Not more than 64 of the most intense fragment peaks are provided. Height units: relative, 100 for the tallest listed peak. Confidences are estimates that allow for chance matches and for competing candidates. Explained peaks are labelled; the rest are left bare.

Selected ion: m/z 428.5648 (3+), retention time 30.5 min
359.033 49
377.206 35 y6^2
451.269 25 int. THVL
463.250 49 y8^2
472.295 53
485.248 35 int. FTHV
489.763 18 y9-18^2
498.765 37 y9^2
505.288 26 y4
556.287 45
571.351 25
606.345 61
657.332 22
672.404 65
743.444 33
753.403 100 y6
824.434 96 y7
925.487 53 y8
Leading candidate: ISSATAFTHVLH
Confidence: 99%
Modifications: none; Formula: C58H90N16O17; Calculated monoisotopic mass: 1282.6670 Da; Intensity explained: 57%; Bond coverage: 5 of 11; Measured neutral mass: 1282.673 Da; Peptide ends: one end was not made by the enzyme

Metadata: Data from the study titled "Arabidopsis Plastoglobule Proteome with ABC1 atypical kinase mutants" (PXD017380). Sample origin: Arabidopsis thaliana. Enzymatic digestion was performed using trypsin. The measurements were made on Q Exactive.